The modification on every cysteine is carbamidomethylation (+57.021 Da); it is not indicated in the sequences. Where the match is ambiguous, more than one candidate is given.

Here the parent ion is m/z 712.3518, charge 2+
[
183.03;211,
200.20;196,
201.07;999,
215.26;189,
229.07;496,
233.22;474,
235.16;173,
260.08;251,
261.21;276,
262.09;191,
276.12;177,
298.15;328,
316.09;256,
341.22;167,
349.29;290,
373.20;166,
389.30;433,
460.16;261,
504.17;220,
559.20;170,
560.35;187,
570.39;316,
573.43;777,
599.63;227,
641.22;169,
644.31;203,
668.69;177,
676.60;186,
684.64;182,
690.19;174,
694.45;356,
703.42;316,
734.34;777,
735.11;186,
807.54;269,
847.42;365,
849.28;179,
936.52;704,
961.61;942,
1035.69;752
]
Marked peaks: y2 +LK = 260.08 | y3 +E = 389.30 | y4 +D = 504.17 | y6 +TE = 734.34 | y7 +I = 847.42 | y8 +N = 961.61 | b2 +N(+0.98)L = 229.07 | b3 +S = 316.09 | b6 +FNI = 690.19 | b3-H2O = 298.15 | b5-H2O = 559.20 | b5-NH3 = 560.35 | a2 = 201.07 | precursor-H2O(2+) = 703.42
What it could be:
  N(+0.98)LSFNITEDELK [very high]
Modifications: deamidation on N1
Mass error: +0.8 ppm
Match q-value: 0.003
Protein match: Nucleolin (Ncl, P09405)
Species: Mus musculus
Observed mass: 1422.689 Da
Residues whose order the peaks leave open: N1-L2, T7-E8, L11-K12

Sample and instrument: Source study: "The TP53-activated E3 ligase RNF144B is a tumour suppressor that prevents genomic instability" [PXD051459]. Species sampled: Mus musculus. Sample conditions: material: oncogene-expressing (E1A, HRas G12V) mouse embryonic fibroblasts; genotype: Rnf144b knockdown (shRNA); medium: DMEM with 10% FBS. Peptides were produced with trypsin as the protease. Mass spectrometer Orbitrap Eclipse, fragmentation HCD. Fragment masses are of low resolution, good to about 0.5 m/z.